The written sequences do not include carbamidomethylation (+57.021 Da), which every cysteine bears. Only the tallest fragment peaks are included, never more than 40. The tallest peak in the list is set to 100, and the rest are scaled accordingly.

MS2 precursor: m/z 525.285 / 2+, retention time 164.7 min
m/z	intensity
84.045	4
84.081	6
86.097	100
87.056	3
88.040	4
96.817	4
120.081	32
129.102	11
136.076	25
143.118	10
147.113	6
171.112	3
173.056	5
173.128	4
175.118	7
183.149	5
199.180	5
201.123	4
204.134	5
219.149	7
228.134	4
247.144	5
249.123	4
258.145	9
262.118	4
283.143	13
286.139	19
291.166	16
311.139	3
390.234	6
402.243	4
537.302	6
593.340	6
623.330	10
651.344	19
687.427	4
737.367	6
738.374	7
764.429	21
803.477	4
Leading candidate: DGLLNFVSGK (99%)
Mods: none; Elemental formula: C47H76N12O15; Calculated monoisotopic mass: 1048.5553 Da; Explained intensity: 71%; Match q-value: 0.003; Precursor neutral mass: 1048.555 Da; Order taken from the database: D1-G2
Peaks accounted for: Imm-K-NH3 = 84.081 | Imm-L/I = 86.097 | Imm-N = 87.056 | a1 = 88.040 | Imm-F = 120.081 | y1-H2O = 129.102 | internal GL-CO = 143.118 | y1 = 147.113 | internal GL = 171.112 | b2 = 173.056 | y2 = 204.134 | internal FV-CO = 219.149 | internal LN = 228.134 | internal FV = 247.144 | a3 = 258.145 | internal NF = 262.118 | b3 = 286.139 | y3 = 291.166 | y4 = 390.234 | y5 = 537.302 | y6 = 651.344 | y7 = 764.429

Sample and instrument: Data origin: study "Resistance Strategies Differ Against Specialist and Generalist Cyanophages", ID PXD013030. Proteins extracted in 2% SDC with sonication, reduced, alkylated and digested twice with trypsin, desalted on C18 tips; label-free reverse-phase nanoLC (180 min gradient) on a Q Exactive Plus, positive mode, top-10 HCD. Experimental condition: organism: Synechococcus; treatment: cyanophage infection. Enzyme used for proteolysis: trypsin. MS/MS fragmentation: HCD.